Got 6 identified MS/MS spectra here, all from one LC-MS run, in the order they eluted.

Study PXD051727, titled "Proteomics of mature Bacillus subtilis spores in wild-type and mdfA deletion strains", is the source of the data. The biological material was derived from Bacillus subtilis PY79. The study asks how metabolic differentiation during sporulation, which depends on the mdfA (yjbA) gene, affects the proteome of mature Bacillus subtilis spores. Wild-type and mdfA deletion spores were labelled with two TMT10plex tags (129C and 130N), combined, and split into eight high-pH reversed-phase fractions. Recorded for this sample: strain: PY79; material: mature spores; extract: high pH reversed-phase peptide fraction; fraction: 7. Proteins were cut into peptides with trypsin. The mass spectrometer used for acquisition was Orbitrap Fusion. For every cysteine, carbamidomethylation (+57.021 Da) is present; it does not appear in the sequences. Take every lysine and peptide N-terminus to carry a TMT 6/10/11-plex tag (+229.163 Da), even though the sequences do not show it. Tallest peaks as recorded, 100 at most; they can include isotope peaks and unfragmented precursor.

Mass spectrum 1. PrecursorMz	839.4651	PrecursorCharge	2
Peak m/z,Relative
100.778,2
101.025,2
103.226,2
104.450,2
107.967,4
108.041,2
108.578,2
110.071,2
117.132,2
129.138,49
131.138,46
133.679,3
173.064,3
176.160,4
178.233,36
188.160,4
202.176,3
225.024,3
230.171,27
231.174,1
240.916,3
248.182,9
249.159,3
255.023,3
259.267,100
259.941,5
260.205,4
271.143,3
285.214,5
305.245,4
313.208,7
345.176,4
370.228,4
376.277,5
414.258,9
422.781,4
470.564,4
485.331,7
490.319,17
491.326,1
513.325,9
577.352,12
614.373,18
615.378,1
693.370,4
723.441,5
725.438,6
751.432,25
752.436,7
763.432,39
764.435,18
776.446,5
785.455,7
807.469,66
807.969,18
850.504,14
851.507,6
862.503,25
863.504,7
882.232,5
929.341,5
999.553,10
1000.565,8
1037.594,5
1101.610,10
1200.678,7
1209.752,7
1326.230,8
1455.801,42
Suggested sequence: M[Oxidation]TVTHVWSGGK via the M+1 peak
ID confidence: 99%
Protein's organism: Bacillus subtilis
Assignments:
y1 376.277
y3 490.319
y4 577.352
y5 763.432
y6 862.503
y7 999.553
b2-CH4SO 414.258
b3-CH4SO 513.325
b4-CH4SO 614.373
b5-CH4SO 751.432
b6-CH4SO 850.504
imm(H) 110.071
intact tag 230.171
reporter ion 129.138
reporter ion 131.138
intact tag+i 231.174
y3+i 491.326
b4-CH4SO+i 615.378
b5-CH4SO+i 752.436
y5+i 764.435
b6-CH4SO+i 851.507
y6+i 863.504
y7+i 1000.565

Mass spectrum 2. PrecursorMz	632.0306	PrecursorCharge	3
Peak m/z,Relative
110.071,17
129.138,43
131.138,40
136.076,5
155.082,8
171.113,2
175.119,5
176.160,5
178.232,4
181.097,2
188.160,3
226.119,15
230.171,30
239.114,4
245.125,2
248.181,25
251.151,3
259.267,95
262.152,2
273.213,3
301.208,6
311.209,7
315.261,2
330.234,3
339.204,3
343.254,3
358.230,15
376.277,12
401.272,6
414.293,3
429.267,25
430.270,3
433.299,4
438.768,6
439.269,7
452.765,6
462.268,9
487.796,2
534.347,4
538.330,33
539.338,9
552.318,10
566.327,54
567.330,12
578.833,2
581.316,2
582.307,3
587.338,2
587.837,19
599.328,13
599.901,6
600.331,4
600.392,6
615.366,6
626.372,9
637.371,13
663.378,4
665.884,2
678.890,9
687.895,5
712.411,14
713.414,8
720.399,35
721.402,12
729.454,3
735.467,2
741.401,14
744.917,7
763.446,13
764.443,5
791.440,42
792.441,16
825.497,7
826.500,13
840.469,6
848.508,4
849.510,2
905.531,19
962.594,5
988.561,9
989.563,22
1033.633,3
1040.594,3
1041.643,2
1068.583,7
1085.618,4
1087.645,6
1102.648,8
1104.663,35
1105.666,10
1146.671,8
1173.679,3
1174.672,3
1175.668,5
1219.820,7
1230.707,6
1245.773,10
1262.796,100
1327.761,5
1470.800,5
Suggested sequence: QAHPGAIYLLHTVSR via the M+2 peak
ID confidence: 99%
Protein's organism: Bacillus subtilis
Assignments:
y1 175.119
y2 262.152
y4 462.268
y5 599.328
y6 712.411
y7 825.497
y8 988.561
b1 358.230
b2 429.267
b3 566.327
b4 663.378
b5 720.399
b6 791.440
b7(2+) 452.765
y2-NH3 245.125
y5-H2O 581.316
y5-NH3 582.307
a1 330.234
a2 401.272
a3 538.330
a6 763.446
int PGA 226.119
int PGAI 339.204
imm(H) 110.071
imm(Y) 136.076
intact tag 230.171
reporter ion 129.138
reporter ion 131.138
b2+i 430.270
a3+i 539.338
b3+i 567.330
y5+i 600.331
y6+i 713.414
b5+i 721.402
a6+i 764.443
b6+i 792.441
y7+i 826.500
y8+i 989.563

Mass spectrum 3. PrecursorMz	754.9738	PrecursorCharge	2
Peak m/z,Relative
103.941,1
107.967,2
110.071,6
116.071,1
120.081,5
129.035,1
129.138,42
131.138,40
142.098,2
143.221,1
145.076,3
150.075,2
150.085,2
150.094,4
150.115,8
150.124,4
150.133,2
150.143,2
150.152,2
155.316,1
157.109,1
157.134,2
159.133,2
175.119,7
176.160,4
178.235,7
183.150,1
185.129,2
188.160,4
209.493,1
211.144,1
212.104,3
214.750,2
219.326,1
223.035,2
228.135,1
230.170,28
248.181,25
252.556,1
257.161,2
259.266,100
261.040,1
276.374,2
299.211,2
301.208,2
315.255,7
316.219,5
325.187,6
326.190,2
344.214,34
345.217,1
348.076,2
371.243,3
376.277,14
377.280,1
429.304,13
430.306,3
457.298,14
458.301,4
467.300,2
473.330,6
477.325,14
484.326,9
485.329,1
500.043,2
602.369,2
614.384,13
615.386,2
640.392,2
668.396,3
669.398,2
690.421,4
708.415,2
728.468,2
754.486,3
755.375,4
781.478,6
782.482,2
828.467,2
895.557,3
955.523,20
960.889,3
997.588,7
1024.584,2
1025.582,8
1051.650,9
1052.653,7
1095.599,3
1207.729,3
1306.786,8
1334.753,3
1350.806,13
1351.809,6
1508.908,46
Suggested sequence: NIPNLIHTK via the M+1 peak
ID confidence: 99%
Protein's organism: Bacillus subtilis
Assignments:
y1 376.277
y2 477.325
y3 614.384
y7 1051.650
b1 344.214
b2 457.298
b4 668.396
b5 781.478
a1 316.219
a2 429.304
int IPN 325.187
imm(H) 110.071
intact tag 230.170
reporter ion 129.138
reporter ion 131.138
int IPN+i 326.190
b1+i 345.217
y1+i 377.280
a2+i 430.306
b2+i 458.301
y3+i 615.386
b4+i 669.398
b5+i 782.482
y7+i 1052.653

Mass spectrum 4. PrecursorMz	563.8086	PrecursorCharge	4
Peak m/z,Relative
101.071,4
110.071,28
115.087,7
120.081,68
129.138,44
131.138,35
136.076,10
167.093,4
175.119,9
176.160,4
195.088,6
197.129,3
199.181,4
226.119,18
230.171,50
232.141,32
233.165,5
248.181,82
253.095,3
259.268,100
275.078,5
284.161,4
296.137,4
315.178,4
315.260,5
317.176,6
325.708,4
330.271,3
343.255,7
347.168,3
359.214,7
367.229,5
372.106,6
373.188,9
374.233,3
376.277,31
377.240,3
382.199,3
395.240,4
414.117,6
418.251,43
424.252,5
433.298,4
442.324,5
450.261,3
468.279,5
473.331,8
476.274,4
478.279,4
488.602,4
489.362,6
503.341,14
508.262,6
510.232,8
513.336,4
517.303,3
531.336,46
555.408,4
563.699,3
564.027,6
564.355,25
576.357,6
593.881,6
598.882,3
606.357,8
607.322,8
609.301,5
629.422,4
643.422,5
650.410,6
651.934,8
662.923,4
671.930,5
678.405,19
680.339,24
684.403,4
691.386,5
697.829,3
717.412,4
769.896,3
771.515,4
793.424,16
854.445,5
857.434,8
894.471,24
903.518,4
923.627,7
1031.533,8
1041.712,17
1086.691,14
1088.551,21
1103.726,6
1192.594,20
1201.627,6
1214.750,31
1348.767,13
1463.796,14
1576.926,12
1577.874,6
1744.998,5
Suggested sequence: STIFPQFIGHTIAVYDGR via the M+1 peak
ID confidence: 99%
Protein's organism: Bacillus subtilis
Assignments:
y1 175.119
y2 232.141
y3 347.168
y4 510.232
y5 609.301
y6 680.339
y7 793.424
y8 894.471
y9 1031.533
y10 1088.551
y11 1201.627
b2 418.251
b3 531.336
b4 678.405
b6 903.518
a3 503.341
a4 650.410
int GHT 296.137
int FPQ 373.188
imm(Q) 101.071
imm(H) 110.071
imm(F) 120.081
imm(Y) 136.076
intact tag 230.171
reporter ion 129.138
reporter ion 131.138

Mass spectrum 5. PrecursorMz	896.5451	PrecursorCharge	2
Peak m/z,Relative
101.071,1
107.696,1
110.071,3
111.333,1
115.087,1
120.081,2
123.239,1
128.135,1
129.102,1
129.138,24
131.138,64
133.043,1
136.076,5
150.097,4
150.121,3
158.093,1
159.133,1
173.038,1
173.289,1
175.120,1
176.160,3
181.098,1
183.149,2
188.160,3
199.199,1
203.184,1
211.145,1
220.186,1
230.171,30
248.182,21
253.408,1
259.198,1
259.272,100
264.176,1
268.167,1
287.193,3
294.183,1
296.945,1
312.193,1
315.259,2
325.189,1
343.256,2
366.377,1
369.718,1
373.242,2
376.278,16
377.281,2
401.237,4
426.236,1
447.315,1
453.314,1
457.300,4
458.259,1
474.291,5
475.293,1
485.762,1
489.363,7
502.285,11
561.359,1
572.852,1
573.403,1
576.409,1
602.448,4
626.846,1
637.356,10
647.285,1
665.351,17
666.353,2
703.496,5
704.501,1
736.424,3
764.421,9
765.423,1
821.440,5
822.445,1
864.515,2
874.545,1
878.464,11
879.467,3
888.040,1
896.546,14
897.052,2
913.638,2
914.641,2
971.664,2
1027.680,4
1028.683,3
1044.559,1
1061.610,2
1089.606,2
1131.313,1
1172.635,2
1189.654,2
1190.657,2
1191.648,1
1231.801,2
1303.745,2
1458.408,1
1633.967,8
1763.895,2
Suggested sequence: GNTYVGGPITLIK via the M+1 peak
ID confidence: 99%
Protein's organism: Bacillus subtilis
Assignments:
y1 376.278
y2 489.363
y3 602.448
y4 703.496
y6 913.638
y8 1027.680
b1 287.193
b2 401.237
b3 502.285
b4 665.351
b5 764.421
b6 821.440
b7 878.464
b10 1189.654
a1 259.198
a2 373.242
a3 474.291
a4 637.356
a5 736.424
int GPI 268.167
int PIT-H2O 294.183
int PIT 312.193
int GGPI 325.189
imm(Y) 136.076
intact tag 230.171
reporter ion 128.135
reporter ion 129.138
reporter ion 131.138
y1+i 377.281
a3+i 475.293
b4+i 666.353
y4+i 704.501
b5+i 765.423
b6+i 822.445
b7+i 879.467
y6+i 914.641
y8+i 1028.683
b10+i 1190.657

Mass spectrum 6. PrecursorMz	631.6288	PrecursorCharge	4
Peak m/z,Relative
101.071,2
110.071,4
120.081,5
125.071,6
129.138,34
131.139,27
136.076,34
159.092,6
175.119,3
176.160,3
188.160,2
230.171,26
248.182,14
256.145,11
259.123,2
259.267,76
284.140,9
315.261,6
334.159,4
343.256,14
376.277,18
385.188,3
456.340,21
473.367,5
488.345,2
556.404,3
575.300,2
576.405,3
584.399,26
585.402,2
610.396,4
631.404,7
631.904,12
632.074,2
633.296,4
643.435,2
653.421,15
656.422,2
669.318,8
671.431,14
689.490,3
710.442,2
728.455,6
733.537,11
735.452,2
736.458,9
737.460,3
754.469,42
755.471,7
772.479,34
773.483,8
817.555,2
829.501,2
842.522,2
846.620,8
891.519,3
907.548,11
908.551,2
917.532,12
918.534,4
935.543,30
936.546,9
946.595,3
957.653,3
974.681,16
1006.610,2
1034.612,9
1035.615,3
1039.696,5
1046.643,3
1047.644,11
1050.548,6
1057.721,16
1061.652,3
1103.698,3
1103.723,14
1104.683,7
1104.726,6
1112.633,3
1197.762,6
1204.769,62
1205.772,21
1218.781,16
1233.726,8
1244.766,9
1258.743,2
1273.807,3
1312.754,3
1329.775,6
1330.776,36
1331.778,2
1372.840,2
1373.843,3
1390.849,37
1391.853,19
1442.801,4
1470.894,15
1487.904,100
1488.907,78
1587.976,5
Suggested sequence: LLQSTYVPWTEQLKK via the M+2 peak
ID confidence: 99%
Protein's organism: Bacillus subtilis
Assignments:
y1 376.277
y2 733.537
y3 846.620
y4 974.681
y5 1103.723
y6 1204.769
y7 1390.849
y8 1487.904
b1 343.256
b2 456.340
b3 584.399
b4 671.431
b5 772.479
b6 935.543
b7 1034.612
y4-NH3 957.653
y7-H2O 1372.840
y8-H2O(2+) 735.452
b4-H2O 653.421
b5-H2O 754.469
b6-H2O 917.532
a1 315.261
a3 556.404
a4 643.435
a6 907.548
int PW-CO 256.145
int PW 284.140
int PWT 385.188
int EQLK 728.455
imm(Q) 101.071
imm(Y) 136.076
imm(W) 159.092
intact tag 230.171
reporter ion 129.138
reporter ion 131.139
b3+i 585.402
b5-H2O+i 755.471
b5+i 773.483
a6+i 908.551
b6-H2O+i 918.534
b6+i 936.546
b7+i 1035.615
y5+i 1104.726
y6+i 1205.772
y7-H2O+i 1373.843
y7+i 1391.853
y8+i 1488.907